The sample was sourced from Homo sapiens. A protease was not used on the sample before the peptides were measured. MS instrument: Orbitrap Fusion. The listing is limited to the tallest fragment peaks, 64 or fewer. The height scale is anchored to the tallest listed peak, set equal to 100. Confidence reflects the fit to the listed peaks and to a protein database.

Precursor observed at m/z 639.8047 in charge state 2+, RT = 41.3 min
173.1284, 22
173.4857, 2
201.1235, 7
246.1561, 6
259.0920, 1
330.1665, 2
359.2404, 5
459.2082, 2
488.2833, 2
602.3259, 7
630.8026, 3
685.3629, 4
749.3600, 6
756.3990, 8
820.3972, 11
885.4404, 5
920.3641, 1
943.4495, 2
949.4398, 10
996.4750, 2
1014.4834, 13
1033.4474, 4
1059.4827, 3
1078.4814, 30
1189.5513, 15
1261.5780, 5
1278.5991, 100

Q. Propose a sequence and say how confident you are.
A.
- SIEEAM[Oxidation]NEIRA 99%

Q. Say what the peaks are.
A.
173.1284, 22 a2
173.4857, 2 ?
201.1235, 7 b2
246.1561, 6 y2
259.0920, 1 int EE
330.1665, 2 b3
359.2404, 5 y3
459.2082, 2 b4
488.2833, 2 y4
602.3259, 7 y5
630.8026, 3 precursor-H2O 2+
685.3629, 4 y6-CH4SO
749.3600, 6 y6
756.3990, 8 y7-CH4SO
820.3972, 11 y7
885.4404, 5 y8-CH4SO
920.3641, 1 b8
943.4495, 2 ?
949.4398, 10 y8
996.4750, 2 ?
1014.4834, 13 y9-CH4SO
1033.4474, 4 b9
1059.4827, 3 ?
1078.4814, 30 y9
1189.5513, 15 b10
1261.5780, 5 ?
1278.5991, 100 precursor

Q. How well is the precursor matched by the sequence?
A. Theoretical m/z = 639.8034, thus error = +2.1 ppm.